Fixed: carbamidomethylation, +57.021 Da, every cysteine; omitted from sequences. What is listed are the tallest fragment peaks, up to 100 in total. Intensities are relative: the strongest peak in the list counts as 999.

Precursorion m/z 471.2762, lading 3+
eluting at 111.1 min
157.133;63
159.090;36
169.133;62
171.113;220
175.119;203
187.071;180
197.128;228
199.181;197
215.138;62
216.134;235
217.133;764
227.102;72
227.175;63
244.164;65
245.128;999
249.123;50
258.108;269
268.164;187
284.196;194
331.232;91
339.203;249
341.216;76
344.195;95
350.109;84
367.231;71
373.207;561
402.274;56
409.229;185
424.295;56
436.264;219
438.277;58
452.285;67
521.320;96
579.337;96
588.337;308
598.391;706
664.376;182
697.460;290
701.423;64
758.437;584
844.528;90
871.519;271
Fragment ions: 258.108 [b3], 284.196 [internal LGL], 341.216 [internal GLLG], 373.207 [y3], 436.264 [y8^2+], 521.320 [y10^2+], 588.337 [y5], 701.423 [y6], 758.437 [y7], 871.519 [y8]
Proposed peptide: AGELGLLGISKPEK
ID confidence: confident, 99%
Next best: none found
PTMs: none
Formula: C63H110N16O20
Matched intensity: 30%
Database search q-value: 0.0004
From protein: Citronellyl-CoA dehydrogenase involved in catabolism of citronellol (atuD, Q9HZV8)
Precursor neutral mass: 1410.807 Da

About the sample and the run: The sample was prepared from Pseudomonas aeruginosa PAO1. Sample conditions: material: cells; medium: M9 minimal medium; time: 16 h (mid-log phase). Protease for the digest: trypsin. Instrument of acquisition: Q Exactive.